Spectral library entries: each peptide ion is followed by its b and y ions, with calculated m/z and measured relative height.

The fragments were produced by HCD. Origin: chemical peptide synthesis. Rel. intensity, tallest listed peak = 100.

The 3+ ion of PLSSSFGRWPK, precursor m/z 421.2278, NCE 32
* mz 147.113 intens 12 = y1
* mz 211.144 intens 20 = b2
* mz 244.166 intens 23 = y2
* mz 298.176 intens 5 = b3
* mz 322.187 intens 1 = y5^2+
* mz 385.208 intens 2 = b4
* mz 395.722 intens 9 = y6^2+
* mz 416.719 intens 7 = b8^2+
* mz 439.238 intens 25 = y7^2+
* mz 472.240 intens 3 = b5
* mz 482.754 intens 29 = y8^2+
* mz 509.759 intens 4 = b9^2+
* mz 526.270 intens 100 = y9^2+
* mz 558.285 intens 1 = b10^2+
* mz 582.812 intens 54 = y10^2+
* mz 586.346 intens 4 = y4
* mz 643.367 intens 29 = y5
* mz 790.436 intens 17 = y6
* mz 832.431 intens 2 = b8
* mz 877.468 intens 22 = y7
* mz 964.500 intens 15 = y8
* mz 1051.532 intens 10 = y9

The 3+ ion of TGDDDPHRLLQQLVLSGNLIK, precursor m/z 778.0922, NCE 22
* mz 147.113 intens 17 = y1
* mz 187.144 intens 9 = y3^2+
* mz 260.197 intens 6 = y2
* mz 504.157 intens 16 = b5
* mz 504.231 intens 7 = b9^2+
* mz 544.345 intens 23 = y5
* mz 560.773 intens 14 = b10^2+
* mz 606.869 intens 5 = y11^2+
* mz 624.802 intens 31 = b11^2+
* mz 631.377 intens 30 = y6
* mz 688.831 intens 46 = b12^2+
* mz 744.461 intens 64 = y7
* mz 745.373 intens 94 = b13^2+
* mz 794.908 intens 100 = b14^2+
* mz 843.530 intens 51 = y8
* mz 851.450 intens 44 = b15^2+
* mz 894.966 intens 20 = b16^2+
* mz 915.060 intens 25 = y16^2+
* mz 956.614 intens 11 = y9
* mz 980.498 intens 9 = b18^2+
* mz 1037.040 intens 12 = b19^2+
* mz 1084.672 intens 8 = y10
* mz 1093.582 intens 14 = b20^2+
* mz 1120.538 intens 7 = b10
* mz 1212.731 intens 6 = y11

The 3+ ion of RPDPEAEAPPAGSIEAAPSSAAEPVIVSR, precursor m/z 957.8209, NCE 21
* mz 175.119 intens 1 = y1
* mz 254.161 intens 1 = b2
* mz 262.151 intens 4 = y2
* mz 335.716 intens 1 = y6^2+
* mz 361.219 intens 5 = y3
* mz 369.188 intens 2 = b3
* mz 433.704 intens 1 = b8^2+
* mz 474.303 intens 1 = y4
* mz 482.230 intens 1 = b9^2+
* mz 530.757 intens 1 = b10^2+
* mz 566.275 intens 1 = b11^2+
* mz 594.786 intens 1 = b12^2+
* mz 595.283 intens 1 = b5
* mz 606.833 intens 48 = y12^2+
* mz 638.302 intens 5 = b13^2+
* mz 642.351 intens 8 = y13^2+
* mz 666.321 intens 1 = b6
* mz 670.425 intens 13 = y6
* mz 677.870 intens 2 = y14^2+
* mz 694.844 intens 6 = b14^2+
* mz 742.391 intens 2 = y15^2+
* mz 759.365 intens 22 = b15^2+
* mz 794.884 intens 41 = b16^2+
* mz 798.933 intens 1 = y16^2+
* mz 799.467 intens 6 = y7
* mz 830.402 intens 100 = b17^2+
* mz 866.400 intens 14 = b8
* mz 870.504 intens 11 = y8
* mz 878.929 intens 3 = b18^2+
* mz 922.445 intens 2 = b19^2+
* mz 941.541 intens 6 = y9
* mz 955.005 intens 1 = y20^2+
* mz 963.453 intens 1 = b9
* mz 965.961 intens 2 = b20^2+
* mz 1001.479 intens 4 = b21^2+
* mz 1003.531 intens 6 = y21^2+
* mz 1028.573 intens 4 = y10
* mz 1036.998 intens 4 = b22^2+
* mz 1039.050 intens 1 = y22^2+
* mz 1101.519 intens 6 = b23^2+
* mz 1115.605 intens 3 = y11
* mz 1131.543 intens 2 = b11
* mz 1188.564 intens 1 = b12
* mz 1199.580 intens 1 = b25^2+
* mz 1212.658 intens 66 = y12
* mz 1256.122 intens 2 = b26^2+
* mz 1275.596 intens 2 = b13
* mz 1283.695 intens 7 = y13
* mz 1305.656 intens 1 = b27^2+
* mz 1354.733 intens 3 = y14
* mz 1388.680 intens 2 = b14
* mz 1483.775 intens 3 = y15
* mz 1517.723 intens 1 = b15
* mz 1588.760 intens 2 = b16
* mz 1659.797 intens 11 = b17

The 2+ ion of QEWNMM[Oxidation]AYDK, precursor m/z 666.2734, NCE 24
* mz 147.113 intens 28 = y1
* mz 258.108 intens 61 = b2
* mz 262.140 intens 56 = y2
* mz 425.203 intens 35 = y3
* mz 444.188 intens 7 = b3
* mz 496.240 intens 53 = y4
* mz 537.723 intens 71 = y8^2+
* mz 643.276 intens 69 = y5
* mz 774.316 intens 76 = y6
* mz 888.359 intens 88 = y7
* mz 1074.438 intens 100 = y8